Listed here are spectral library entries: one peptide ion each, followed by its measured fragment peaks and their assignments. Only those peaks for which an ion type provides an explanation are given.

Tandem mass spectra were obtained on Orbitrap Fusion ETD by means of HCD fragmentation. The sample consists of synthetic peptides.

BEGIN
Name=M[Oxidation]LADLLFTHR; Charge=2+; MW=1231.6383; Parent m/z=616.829
mass/charge    Height         Annotation
--------------------------------------------
110.071        15             H immonium
120.081        57             F immonium
175.119        35             y1
197.129        11             b2-64
201.124        14             DL-28 internal
229.119        6              DL internal
233.131        92             a2
261.126        47             b2
261.156        6              LF internal
312.178        12             y2
332.163        34             b3
383.192        7              b4-64
413.226        28             y3
447.190        18             b4
486.760        5              y8^2
584.826        33             p-64^2
786.458        39             y6
901.490        71             y7
955.516        6              y8-17
972.525        100            y8
1085.617       12             y9
END
Confidence: 99%

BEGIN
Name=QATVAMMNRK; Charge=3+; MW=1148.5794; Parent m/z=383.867
mass/charge    Height         Annotation
--------------------------------------------
101.071        7              a1
104.053        36             M immonium
129.102        11             y1-18
143.118        6              VA-28 internal
147.113        6              y1
171.113        6              VA internal
172.107        6              a2
173.128        47             TV-28 internal
175.090        15             AM-28 internal
182.092        10             b2-18
183.076        11             b2-17
201.123        14             TV internal
203.084        5              AM internal
254.150        5              ATV-18 internal
272.162        5              ATV internal
274.652        11             y4^2
283.139        13             b3-18
284.122        7              b3-17
340.172        32             y5^2
375.690        66             y6^2
377.863        17             p-18^3
382.208        29             b4-18
402.190        4              MNR internal
417.256        37             y3
425.223        17             y7^2
453.245        45             b5-18
475.748        9              y8^2
531.269        10             y4-17
548.296        100            y4
584.285        7              b6-18
662.307        6              y5-17
679.336        52             y5
750.373        60             y6
849.447        6              y7
END
Confidence: 99%

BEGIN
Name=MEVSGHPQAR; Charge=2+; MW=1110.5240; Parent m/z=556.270
mass/charge    Height         Annotation
--------------------------------------------
104.053        18             M immonium
110.071        5              H immonium
175.119        15             y1
226.118        2              PQ internal
233.095        37             a2
246.156        3              y2
261.090        80             b2
304.666        9              y5^2
333.177        5              y6^2
360.158        13             b3
376.694        25             y7^2
381.186        4              VSGH internal
426.227        66             y8^2
471.267        100            y4
481.747        8              y9-18^2
482.237        5              y9-17^2
490.750        23             y9^2
547.261        5              p-18^2
547.756        14             p-17^2
608.329        19             y5
613.278        24             a6
641.269        26             b6
665.348        35             y6
752.379        82             y7
851.447        62             y8
980.489        11             y9
981.506        3              y9 M+1
END
Confidence: 99%

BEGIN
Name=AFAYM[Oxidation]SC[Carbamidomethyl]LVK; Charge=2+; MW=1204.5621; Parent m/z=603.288
mass/charge    Height         Annotation
--------------------------------------------
120.081        51             F immonium
129.102        4              y1-18
130.086        5              y1-17
136.076        13             Y immonium
147.113        15             y1
191.118        100            a2
207.113        15             AY-28 internal
219.112        67             b2
235.107        5              AY internal
246.181        6              y2
290.150        20             b3
311.105        4              YM[Oxidation] internal
359.265        4              y3
361.153        4              SC[Carbamidomethyl]L internal
377.185        2              y6^2
382.141        2              AYM[Oxidation] internal
395.104        3              M[Oxidation]SC[Carbamidomethyl] internal
426.717        4              y7-64^2
458.717        14             y7^2
462.236        2              y8-64^2
494.238        4              y8^2
508.188        3              M[Oxidation]SC[Carbamidomethyl]L internal
519.294        6              y4
567.769        3              y9^2
606.327        27             y5
689.364        17             y6-64
753.363        37             y6
852.427        25             y7-64
916.425        40             y7
923.464        41             y8-64
987.463        57             y8
END
Confidence: 99%

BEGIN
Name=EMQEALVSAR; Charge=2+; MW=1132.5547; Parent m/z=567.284
mass/charge    Height         Annotation
--------------------------------------------
101.071        22             Q immonium
102.054        3              a1
158.091        8              y1-17
175.119        16             y1
233.095        31             a2
240.098        5              QE-18 internal
243.079        22             b2-18
246.155        9              y2
258.107        23             QE internal
260.105        13             MQ internal
261.090        7              b2
311.137        10             QEA-18 internal
316.162        2              y3-17
329.144        10             QEA internal
333.187        79             y3
371.137        51             b3-18
372.136        2              b3-18 M+1
389.147        10             b3
428.238        50             y8-18^2
432.256        80             y4
437.242        6              y8^2
500.181        30             b4-18
545.340        82             y5
571.216        22             b5-18
589.224        5              b5
616.377        100            y6
684.305        3              b6-18
727.409        8              y7-18
745.420        91             y7
855.464        6              y8-18
856.453        18             y8-17
873.477        64             y8
END
Confidence: 99%

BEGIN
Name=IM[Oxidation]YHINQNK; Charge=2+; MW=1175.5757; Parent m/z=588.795
mass/charge    Height         Annotation
--------------------------------------------
110.071        9              H immonium
129.102        36             y1-18
130.086        10             y1-17
136.076        16             Y immonium
147.113        19             y1
197.128        11             b2-64
251.150        13             HI internal
261.126        33             b2
261.156        13             y2
273.133        7              YH-28 internal
301.130        6              YH internal
377.203        17             y6^2
424.190        6              b3
486.233        7              y4-17
497.250        7              b4-64
500.254        23             y8-64^2
503.257        33             y4
523.738        6              y8-17^2
532.254        49             y8^2
533.249        9              a4
556.796        100            p-64^2
561.247        21             b4
579.791        11             p-18^2
580.281        20             p-17^2
610.335        6              b5-64
616.340        31             y5
646.343        7              a5
656.318        6              b5-18
674.334        11             b5
753.400        37             y6
771.357        9              b6-17
788.379        12             b6
852.436        6              b7-64
966.482        7              b8-64
999.503        7              y8-64
END
Confidence: 99%